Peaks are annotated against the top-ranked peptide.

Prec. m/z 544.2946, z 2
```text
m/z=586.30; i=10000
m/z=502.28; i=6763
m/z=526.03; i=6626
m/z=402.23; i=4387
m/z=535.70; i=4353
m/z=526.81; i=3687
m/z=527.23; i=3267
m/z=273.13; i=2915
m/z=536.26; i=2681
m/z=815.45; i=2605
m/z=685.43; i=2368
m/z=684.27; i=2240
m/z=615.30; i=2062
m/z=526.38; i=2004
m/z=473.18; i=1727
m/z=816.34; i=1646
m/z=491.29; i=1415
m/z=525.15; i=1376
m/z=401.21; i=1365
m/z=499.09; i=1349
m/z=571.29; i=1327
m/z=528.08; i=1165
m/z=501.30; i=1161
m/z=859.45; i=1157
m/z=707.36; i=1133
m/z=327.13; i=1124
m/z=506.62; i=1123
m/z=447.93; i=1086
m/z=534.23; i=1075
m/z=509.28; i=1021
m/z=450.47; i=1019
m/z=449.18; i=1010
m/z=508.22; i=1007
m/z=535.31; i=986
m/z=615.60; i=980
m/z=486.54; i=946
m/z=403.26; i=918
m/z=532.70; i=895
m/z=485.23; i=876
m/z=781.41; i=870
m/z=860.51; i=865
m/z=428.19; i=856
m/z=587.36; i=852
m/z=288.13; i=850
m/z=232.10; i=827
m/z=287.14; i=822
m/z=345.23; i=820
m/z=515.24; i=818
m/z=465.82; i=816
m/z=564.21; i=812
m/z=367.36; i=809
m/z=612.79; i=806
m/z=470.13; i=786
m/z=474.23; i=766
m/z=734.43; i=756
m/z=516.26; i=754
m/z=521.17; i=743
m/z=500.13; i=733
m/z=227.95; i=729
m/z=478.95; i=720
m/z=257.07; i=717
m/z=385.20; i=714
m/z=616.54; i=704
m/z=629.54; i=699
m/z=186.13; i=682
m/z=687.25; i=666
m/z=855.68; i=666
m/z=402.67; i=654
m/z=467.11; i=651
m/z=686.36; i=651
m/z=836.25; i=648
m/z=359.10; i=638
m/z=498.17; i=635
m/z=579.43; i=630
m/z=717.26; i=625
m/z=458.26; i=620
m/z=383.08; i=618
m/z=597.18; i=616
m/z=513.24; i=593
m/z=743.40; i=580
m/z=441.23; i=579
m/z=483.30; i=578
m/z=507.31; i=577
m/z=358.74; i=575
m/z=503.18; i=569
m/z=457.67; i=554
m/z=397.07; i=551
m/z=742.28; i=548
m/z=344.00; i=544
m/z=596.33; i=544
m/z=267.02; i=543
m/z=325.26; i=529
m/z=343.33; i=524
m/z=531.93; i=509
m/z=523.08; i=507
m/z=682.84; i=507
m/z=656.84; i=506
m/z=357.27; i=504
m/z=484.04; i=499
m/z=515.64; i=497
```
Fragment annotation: y2-NH3 (273.13) | b2 (287.14) | y7++ (401.21) | b3 (402.23) | y3 (403.26) | b4 (473.18) | y4-NH3 (485.23) | y4 (502.28) | y4 M+1 (503.18) | parent-H2O++ (535.70) | b5 (586.30) | b5 M+1 (587.36) | y5 (615.30) | b6 (685.43)
Peptide: [Acetyl]-MLDALVLDR
Confidence: firm, 99%
Could also be: -
Modified residues: acetylation on the N-terminus | Elemental formula: C47H82N12O15S | Theoretical neutral mass: 1086.5743 Da | Precursor neutral mass: 1086.575 Da | Order taken from the database: M1-L2, L7-R9

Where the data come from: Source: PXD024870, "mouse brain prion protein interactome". The sample was prepared from Mus musculus. Proteolysis: trypsin. Measured on Orbitrap Fusion ETD (CID). The fragment scans are low resolution (about ±0.5 m/z).